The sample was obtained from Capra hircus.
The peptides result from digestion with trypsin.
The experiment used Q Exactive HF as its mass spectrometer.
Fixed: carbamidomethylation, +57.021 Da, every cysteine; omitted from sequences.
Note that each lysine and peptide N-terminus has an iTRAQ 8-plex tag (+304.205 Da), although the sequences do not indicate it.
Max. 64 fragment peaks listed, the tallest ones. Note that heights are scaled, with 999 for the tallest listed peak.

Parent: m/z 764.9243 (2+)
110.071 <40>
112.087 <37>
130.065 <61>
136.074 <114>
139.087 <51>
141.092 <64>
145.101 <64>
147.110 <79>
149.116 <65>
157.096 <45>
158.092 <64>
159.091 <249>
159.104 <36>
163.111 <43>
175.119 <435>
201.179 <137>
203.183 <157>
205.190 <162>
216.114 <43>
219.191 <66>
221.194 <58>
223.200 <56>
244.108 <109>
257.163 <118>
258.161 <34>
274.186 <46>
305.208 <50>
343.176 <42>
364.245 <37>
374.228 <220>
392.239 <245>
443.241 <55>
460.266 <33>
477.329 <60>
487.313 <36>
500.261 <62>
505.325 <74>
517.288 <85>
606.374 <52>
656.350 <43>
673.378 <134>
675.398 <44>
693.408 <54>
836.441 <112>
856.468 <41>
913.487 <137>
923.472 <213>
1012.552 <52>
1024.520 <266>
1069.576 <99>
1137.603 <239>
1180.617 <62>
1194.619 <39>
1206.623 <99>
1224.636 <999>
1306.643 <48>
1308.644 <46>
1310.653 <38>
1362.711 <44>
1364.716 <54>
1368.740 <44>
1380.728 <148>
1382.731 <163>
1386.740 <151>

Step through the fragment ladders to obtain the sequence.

Precursor m/z 764.9243, charge 2+, neutral mass 1527.834 Da.

Stepping through the y ions from the C-terminus, beginning from water plus a proton (19.018):
y1 175.119: +156.101 = R
y2 274.186: +99.067 = V
y3 460.266: +186.080 = W
y4 517.288: +57.022 = G
y ion 673.378: +156.090 = a gap consistent with R, or G + V
y ion 836.441: +163.063 = Y
y ion 923.472: +87.031 = S
y ion 1024.520: +101.048 = T
y ion 1137.603: +113.083 = L/I
Whole peptide (MH+) minus the last y ion: 391.24 = S with the terminal +304.21

b ladder, read from the N-terminal end, beginning with a proton (1.007):
b1 392.239: +391.232 = S with the terminal +304.21
b2 505.325: +113.086 = L/I
b3 606.374: +101.049 = T
b4 693.408: +87.034 = S
b5 856.468: +163.060 = Y
b6 913.487: +57.019 = G
b7 1012.552: +99.065 = V
b8 1069.576: +57.024 = G
Delta mass, final b ion to full peptide (MH+ minus water): 441.25 = a stretch that the mass alone does not identify

With a calculated mass of 1527.835 Da, SLTSYGVGWVR is the matched peptide. The mass differences alone cannot distinguish L from I.

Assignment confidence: confident
Marked peaks: Imm-R-NH3 112.087; Imm-Y 136.074; GV internal 157.096; y1-NH3 158.092; Imm-W 159.091; y1 175.119; GW-CO internal 216.114; GW internal 244.108; y2-NH3 257.163; y2 274.186; VGW internal 343.176; a1 364.245; b1 392.239; y3-NH3 443.241; y3 460.266; a2 477.329; b2-H2O 487.313; y4-NH3 500.261; b2 505.325; y4 517.288; b3 606.374; y6-NH3 656.350; y6 673.378; b4-H2O 675.398; b4 693.408; y7 836.441; b5 856.468; b6 913.487; y8 923.472; b7 1012.552; y9 1024.520; b8 1069.576; y10 1137.603